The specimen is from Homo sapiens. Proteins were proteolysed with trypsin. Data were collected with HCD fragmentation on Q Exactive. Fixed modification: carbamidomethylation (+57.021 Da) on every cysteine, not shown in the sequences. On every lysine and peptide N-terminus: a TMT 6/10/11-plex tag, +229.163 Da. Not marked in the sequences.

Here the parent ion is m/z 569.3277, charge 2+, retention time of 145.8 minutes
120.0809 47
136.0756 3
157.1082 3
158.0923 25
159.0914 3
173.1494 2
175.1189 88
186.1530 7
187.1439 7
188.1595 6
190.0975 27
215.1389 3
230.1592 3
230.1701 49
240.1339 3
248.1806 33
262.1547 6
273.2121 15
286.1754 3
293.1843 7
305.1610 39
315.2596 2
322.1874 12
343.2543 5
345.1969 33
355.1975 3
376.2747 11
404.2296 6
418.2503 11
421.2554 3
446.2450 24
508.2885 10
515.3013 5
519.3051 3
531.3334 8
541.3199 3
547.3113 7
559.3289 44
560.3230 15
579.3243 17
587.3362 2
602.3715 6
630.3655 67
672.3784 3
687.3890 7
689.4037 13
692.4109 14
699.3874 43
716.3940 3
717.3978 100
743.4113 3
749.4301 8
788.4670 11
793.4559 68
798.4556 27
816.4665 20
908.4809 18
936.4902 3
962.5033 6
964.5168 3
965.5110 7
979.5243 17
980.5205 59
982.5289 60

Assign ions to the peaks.
* 175.1189 = y1
* 322.1874 = y2
* 421.2554 = y3
* 508.2885 = y4
* 579.3243 = y5
* 692.4109 = y6
* 793.4559 = y7
* 345.1969 = b1
* 446.2450 = b2
* 559.3289 = b3
* 630.3655 = b4
* 717.3978 = b5
* 816.4665 = b6
* 157.1082 = y1-H2O
* 158.0923 = y1-NH3
* 305.1610 = y2-NH3
* 404.2296 = y3-NH3
* 541.3199 = b3-H2O
* 699.3874 = b5-H2O
* 798.4556 = b6-H2O
* 418.2503 = a2
* 531.3334 = a3
* 602.3715 = a4
* 689.4037 = a5
* 788.4670 = a6
* 560.3230 = prec-H2O^2+
* 187.1439 = int TL-CO
* 215.1389 = int TL
* 286.1754 = int TLA
* 120.0809 = Imm-F
* 230.1701 = tag ion

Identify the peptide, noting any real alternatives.
DTLASVFR, probability 0.99

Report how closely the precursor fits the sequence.
Since the calculated m/z is 569.3269, the error works out to +1.4 ppm.

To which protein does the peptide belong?
Laminin subunit alpha-5 (LAMA5, O15230), residues 2435 to 2442.

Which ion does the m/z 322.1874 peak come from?
The peak at m/z 322.1874 is the ion y2, which here means the last 2 residues (FR), charge 1+.